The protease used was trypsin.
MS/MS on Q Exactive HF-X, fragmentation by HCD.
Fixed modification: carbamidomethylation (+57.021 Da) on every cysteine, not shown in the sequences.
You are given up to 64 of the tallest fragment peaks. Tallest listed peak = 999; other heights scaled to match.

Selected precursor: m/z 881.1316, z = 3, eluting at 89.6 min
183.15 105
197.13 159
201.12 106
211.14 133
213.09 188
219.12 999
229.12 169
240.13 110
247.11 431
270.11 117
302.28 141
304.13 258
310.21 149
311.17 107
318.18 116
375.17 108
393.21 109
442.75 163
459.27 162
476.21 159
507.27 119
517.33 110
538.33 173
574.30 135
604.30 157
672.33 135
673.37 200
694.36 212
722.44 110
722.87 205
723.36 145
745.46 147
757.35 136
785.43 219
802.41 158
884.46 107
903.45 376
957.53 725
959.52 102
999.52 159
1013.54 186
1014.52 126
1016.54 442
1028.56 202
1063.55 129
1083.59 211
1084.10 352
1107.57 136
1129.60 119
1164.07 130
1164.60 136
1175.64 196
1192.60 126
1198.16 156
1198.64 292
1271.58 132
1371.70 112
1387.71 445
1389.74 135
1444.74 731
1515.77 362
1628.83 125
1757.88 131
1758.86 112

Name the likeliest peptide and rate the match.
M(ox)VGATPVLVELAGPDFAPDLDKLEK
Match confidence: 0.99

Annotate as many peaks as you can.
- y4, 517.33
- y6, 745.46
- y8, 957.53
- y9, 1028.56
- y10, 1175.64
- y12, 1387.71
- y12 2+, 694.36
- y13, 1444.74
- y13 2+, 722.87
- y14, 1515.77
- y15, 1628.83
- y16, 1757.88
- y20 2+, 1083.59
- y23 2+, 1198.16
- b2, 247.11
- b3, 304.13
- b4, 375.17
- b5, 476.21
- b7, 672.33
- b8, 785.43
- b10, 1013.54
- b3-CH4SO, 240.13
- b4-CH4SO, 311.17
- a2, 219.12
- int PV, 197.13
- int VE-CO, 201.12
- int PD, 213.09
- int VE, 229.12
- int GPD, 270.11
- int PVL, 310.21
- int PVLVE, 538.33
- y20 2+ M+1, 1084.10